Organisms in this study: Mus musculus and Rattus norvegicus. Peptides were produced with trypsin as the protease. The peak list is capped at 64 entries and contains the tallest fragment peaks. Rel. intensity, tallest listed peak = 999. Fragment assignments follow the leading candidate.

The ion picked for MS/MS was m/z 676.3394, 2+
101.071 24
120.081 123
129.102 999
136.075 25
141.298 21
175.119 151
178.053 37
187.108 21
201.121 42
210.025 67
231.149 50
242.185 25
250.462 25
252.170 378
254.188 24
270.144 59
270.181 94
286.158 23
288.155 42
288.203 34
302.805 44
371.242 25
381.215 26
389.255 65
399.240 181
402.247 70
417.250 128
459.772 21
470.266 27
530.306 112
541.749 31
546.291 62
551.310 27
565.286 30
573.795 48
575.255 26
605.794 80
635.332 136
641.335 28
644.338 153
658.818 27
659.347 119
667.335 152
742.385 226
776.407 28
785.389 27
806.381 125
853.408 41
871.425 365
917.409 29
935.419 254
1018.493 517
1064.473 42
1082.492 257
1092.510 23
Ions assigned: 175.119 -> y1 +R, 288.203 -> y2 +L, 402.247 -> y3 +N, 530.306 -> y4 +Q, 659.347 -> y5 +E, 806.381 -> y6 +M[Oxidation], 935.419 -> y7 +E, 1082.492 -> y8 +F, 541.749 -> y8++, 605.794 -> y9++ +K, 270.181 -> b2 +[Formyl]-IK, 417.250 -> b3 +F, 546.291 -> b4 +E, 1064.473 -> b8, 641.335 -> y5-H2O, 742.385 -> y6-CH4SO, 871.425 -> y7-CH4SO, 917.409 -> y7-H2O, 1018.493 -> y8-CH4SO, 573.795 -> y9-CH4SO++, 252.170 -> b2-H2O, 399.240 -> b3-H2O, 242.185 -> a2, 389.255 -> a3, 644.338 -> precursor-CH4SO++, 667.335 -> precursor-H2O++, 101.071 -> imm(Q), 120.081 -> imm(F)
ID: [Formyl]-IKFEM[Oxidation]EQNLR
Conf.: 0.90
Modified residues: formylation on the N-terminus and oxidation on M5
Precursor mass error: +3.0 ppm
Share of listed intensity explained: 67%
Backbone bonds with an ion: 9 of 9
From protein: Keratin, type I cytoskeletal 9 (KRT9, P35527)
Organism: Homo sapiens
Observed mass: 1350.664 Da
Order not fixed by the main ion series: none